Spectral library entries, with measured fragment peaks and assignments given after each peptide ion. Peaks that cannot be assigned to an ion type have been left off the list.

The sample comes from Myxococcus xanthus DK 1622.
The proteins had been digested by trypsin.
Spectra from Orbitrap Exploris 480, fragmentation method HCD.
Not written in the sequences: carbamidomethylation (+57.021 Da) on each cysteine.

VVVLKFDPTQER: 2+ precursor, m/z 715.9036
  1232.663/1799 "y10"
  1133.595/3048 "y9"
  1020.510/5553 "y8"
  1002.508/571 "y8-H2O"
  892.415/8970 "y7"
  801.487/2034 "b7"
  745.347/2832 "y6"
  686.461/956 "b6"
  666.374/920 "y11++"
  630.320/10000 "y5"
  616.835/3168 "y10++"
  613.297/202 "y5-NH3"
  567.302/2453 "y9++"
  539.389/431 "b5"
  510.759/2848 "y8++"
  411.297/1153 "b4"
  383.300/564 "a4"
  341.256/357 "internal-VLK"
  312.227/508 "internal-VVL"
  304.162/277 "y2"
  298.212/6244 "b3"
  258.109/190 "internal-QE"
Est. probability: 99%

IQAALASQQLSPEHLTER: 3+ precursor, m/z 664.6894
  1081.567/4126 "y9"
  968.478/8938 "y8"
  881.447/8444 "y7"
  875.961/10000 "y16++"
  840.440/3897 "y15++"
  748.383/3582 "y13++"
  712.865/3909 "y12++"
  669.355/3320 "y11++"
  551.319/7404 "b6-NH3"
  518.296/7220 "y4"
  500.286/5203 "y4-H2O"
  387.206/3075 "y3-H2O"
  313.188/4893 "b3"
  304.164/3639 "y2"
Est. probability: 99%

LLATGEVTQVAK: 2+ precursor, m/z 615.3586
  1116.618/894 "y11"
  1003.541/10000 "y10"
  985.533/1107 "y10-H2O"
  932.506/5024 "y9"
  831.458/4873 "y8"
  774.435/1024 "y7"
  645.395/1554 "y6"
  549.812/714 "y11-H2O++"
  546.325/1418 "y5"
  493.270/1606 "y10-H2O++"
  466.756/469 "y9++"
  445.278/566 "y4"
  387.189/381 "internal-TGEV"
  329.183/342 "internal-VTQ"
  317.219/585 "y3"
  298.213/1343 "b3"
  288.119/337 "internal-TGE"
Est. probability: 99%